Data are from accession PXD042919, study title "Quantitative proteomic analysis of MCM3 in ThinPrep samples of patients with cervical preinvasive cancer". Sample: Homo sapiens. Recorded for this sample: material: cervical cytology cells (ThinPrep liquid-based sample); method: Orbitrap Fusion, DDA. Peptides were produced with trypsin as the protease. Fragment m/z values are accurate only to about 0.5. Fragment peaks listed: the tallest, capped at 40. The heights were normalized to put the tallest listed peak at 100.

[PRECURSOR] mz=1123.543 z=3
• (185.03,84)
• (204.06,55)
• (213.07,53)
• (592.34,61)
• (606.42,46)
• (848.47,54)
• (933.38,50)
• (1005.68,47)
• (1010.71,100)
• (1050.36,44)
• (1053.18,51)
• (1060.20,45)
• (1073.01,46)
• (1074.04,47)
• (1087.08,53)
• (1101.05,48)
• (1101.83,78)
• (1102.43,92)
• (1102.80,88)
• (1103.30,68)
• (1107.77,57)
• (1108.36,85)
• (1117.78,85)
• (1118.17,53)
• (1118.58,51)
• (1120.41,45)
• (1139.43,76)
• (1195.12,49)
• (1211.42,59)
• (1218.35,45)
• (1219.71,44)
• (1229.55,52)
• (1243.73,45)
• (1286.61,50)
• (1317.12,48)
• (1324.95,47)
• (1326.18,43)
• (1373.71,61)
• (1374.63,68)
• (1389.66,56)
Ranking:
1) VIEHIM[+15.9949]EDLDTNAD[+14.0157]KQLSFEEFIMLMAR, probability 0.10
2) VIEHIM[+15.9949]E[+14.0157]DLDTNADKQLSFEEFIMLMAR, probability 0.10
3) VIE[+14.0157]HIM[+15.9949]EDLDTNADKQLSFEEFIMLMAR, probability 0.05
4) VIEHIM[+15.9949]EDLDTNADK[+14.0157]QLSFEEFIMLMAR, probability 0.05
5) other, probability 0.70
Neutral mass: 3367.607 Da
Peaks accounted for (first sequence):
• (185.03,84) "a2"
• (204.06,55) "unassigned"
• (213.07,53) "b2"
• (592.34,61) "b5"
• (606.42,46) "b10^2"
• (848.47,54) "unassigned"
• (933.38,50) "unassigned"
• (1005.68,47) "unassigned"
• (1010.71,100) "y8"
• (1050.36,44) "unassigned"
• (1053.18,51) "y26^3"
• (1060.20,45) "unassigned"
• (1073.01,46) "unassigned"
• (1074.04,47) "unassigned"
• (1087.08,53) "unassigned"
• (1101.05,48) "unassigned"
• (1101.83,78) "unassigned"
• (1102.43,92) "unassigned"
• (1102.80,88) "unassigned"
• (1103.30,68) "unassigned"
• (1107.77,57) "unassigned"
• (1108.36,85) "unassigned"
• (1117.78,85) "precursor-18^3"
• (1118.17,53) "unassigned"
• (1118.58,51) "unassigned"
• (1120.41,45) "unassigned"
• (1139.43,76) "y9"
• (1195.12,49) "unassigned"
• (1211.42,59) "b10"
• (1218.35,45) "unassigned"
• (1219.71,44) "unassigned"
• (1229.55,52) "unassigned"
• (1243.73,45) "unassigned"
• (1286.61,50) "y10"
• (1317.12,48) "unassigned"
• (1324.95,47) "unassigned"
• (1326.18,43) "unassigned"
• (1373.71,61) "y11"
• (1374.63,68) "b23^2"
• (1389.66,56) "unassigned"